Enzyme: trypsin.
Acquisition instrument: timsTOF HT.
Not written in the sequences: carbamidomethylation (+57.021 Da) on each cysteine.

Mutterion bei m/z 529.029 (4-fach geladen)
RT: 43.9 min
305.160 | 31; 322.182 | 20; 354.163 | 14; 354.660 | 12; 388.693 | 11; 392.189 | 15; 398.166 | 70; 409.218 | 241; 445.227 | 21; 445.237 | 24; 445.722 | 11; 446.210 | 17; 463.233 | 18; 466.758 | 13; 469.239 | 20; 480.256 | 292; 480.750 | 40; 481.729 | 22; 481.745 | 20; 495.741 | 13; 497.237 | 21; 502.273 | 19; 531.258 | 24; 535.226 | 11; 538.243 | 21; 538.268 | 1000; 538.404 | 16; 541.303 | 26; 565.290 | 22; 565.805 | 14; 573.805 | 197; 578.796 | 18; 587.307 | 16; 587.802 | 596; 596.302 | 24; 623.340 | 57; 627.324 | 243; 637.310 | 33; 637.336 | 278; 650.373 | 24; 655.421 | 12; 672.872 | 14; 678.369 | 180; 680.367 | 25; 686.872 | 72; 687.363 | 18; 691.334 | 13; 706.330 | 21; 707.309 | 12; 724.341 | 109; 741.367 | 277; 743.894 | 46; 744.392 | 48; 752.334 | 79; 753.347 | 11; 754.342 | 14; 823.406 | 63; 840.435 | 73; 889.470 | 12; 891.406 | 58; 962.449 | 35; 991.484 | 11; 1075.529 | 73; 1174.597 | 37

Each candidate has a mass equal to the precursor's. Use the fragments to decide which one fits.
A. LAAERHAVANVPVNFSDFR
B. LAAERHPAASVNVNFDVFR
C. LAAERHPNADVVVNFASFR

Choose C, LAAERHPNADVVVNFASFR. Number of matched b and y ions: 3 for A, 3 for B and 17 for C.

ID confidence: very high, 99%
Assignments: 305.160 y2-NH3 | 392.189 y3-NH3 | 398.166 internal PNAD | 409.218 y3 | 445.237 b8^2 | 463.233 y4-NH3 | 480.256 y4 | 480.750 b9^2 | 497.237 internal PNADV | 538.268 b10^2 | 541.303 b5 | 578.796 b11-H2O^2 | 587.802 b11^2 | 596.302 internal PNADVV | 627.324 y5 | 637.336 b12^2 | 650.373 a6 | 678.369 b6 | 686.872 b13^2 | 724.341 y6-NH3 | 741.367 y6 | 743.894 b14^2 | 744.392 b14^2 isotope | 823.406 y7-NH3 | 840.435 y7 | 889.470 b8 | 1075.529 b10 | 1174.597 b11